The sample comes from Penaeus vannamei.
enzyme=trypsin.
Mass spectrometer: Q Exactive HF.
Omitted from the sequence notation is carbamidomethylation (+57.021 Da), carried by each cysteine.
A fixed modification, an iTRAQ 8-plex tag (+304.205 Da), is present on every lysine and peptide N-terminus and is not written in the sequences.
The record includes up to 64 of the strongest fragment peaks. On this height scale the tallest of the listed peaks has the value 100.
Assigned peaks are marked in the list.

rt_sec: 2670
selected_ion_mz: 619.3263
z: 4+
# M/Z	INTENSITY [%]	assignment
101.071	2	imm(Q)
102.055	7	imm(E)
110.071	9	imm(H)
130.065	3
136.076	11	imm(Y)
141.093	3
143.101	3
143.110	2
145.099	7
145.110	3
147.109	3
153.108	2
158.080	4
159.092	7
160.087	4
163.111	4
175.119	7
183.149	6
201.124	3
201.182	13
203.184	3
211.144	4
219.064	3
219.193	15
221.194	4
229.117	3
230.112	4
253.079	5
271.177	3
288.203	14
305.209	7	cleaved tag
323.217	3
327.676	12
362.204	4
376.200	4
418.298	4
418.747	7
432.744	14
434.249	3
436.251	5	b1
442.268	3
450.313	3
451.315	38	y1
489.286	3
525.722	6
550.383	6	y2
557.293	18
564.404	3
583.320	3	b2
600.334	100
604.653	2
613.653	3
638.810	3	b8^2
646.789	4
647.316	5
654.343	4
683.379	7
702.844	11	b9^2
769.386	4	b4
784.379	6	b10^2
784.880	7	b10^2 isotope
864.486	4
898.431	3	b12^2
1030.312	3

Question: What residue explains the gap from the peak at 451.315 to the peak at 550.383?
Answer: The difference is 99.068, which corresponds to valine (V), residue mass 99.068.

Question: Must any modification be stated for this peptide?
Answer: No, none.

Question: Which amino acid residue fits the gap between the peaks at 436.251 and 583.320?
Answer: Gap 147.069: phenylalanine (F), residue mass 147.068.

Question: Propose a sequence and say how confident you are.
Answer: MFADLQEHQYVEEVK
Est. probability: 99%

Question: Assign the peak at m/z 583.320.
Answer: The peak at m/z 583.320 is the ion b2, which here means the first 2 residues (MF), charge 1+.

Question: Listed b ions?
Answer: b1, b2, b4, b8, b9, b10 and b12.